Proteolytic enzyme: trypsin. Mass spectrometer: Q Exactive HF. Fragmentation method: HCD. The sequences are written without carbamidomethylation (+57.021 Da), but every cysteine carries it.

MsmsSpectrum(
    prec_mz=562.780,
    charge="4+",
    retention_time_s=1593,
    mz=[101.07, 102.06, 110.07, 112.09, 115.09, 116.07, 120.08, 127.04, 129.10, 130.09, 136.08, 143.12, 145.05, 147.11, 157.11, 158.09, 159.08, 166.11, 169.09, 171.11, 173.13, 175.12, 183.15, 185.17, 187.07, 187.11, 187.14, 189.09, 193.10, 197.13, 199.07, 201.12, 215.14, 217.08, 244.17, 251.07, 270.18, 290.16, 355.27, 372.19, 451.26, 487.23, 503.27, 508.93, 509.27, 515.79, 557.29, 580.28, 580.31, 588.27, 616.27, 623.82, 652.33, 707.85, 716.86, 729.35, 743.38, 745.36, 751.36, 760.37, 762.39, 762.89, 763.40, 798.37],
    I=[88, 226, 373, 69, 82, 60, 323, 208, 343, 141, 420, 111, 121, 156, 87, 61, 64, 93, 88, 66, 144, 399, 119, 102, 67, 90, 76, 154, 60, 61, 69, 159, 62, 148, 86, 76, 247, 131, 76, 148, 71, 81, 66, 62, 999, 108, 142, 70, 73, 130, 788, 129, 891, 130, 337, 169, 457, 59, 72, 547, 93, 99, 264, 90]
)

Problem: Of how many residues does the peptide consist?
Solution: Residue count: 20.

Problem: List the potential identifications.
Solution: SRGEGQ(deam)ISEGSEEQIRELSR (very high, 98%)

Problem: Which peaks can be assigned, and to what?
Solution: 652.33 (y11^2), 616.27 (b6), 760.37 (y13^2), 175.12 (y1), 716.86 (y12^2), 102.06 (imm E), 729.35 (b7), 707.85 (y12-H2O^2), 588.27 (a6), 623.82 (y10^2), 515.79 (y8^2), 798.37 (b8-H2O), 101.07 (imm Q), 157.11 (y1-H2O), 487.23 (b5), 580.31 (y9^2), 751.36 (y13-H2O^2), 451.26 (y7^2), 112.09 (imm R-NH3), 158.09 (y1-NH3)

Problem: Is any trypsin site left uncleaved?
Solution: Yes: after R2 and R16 (2 in all).

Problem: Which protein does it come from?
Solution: Cupin type-1 domain-containing protein (CFC21_079957, A0A9R1I1Q5, Triticum aestivum), residues 223 to 242.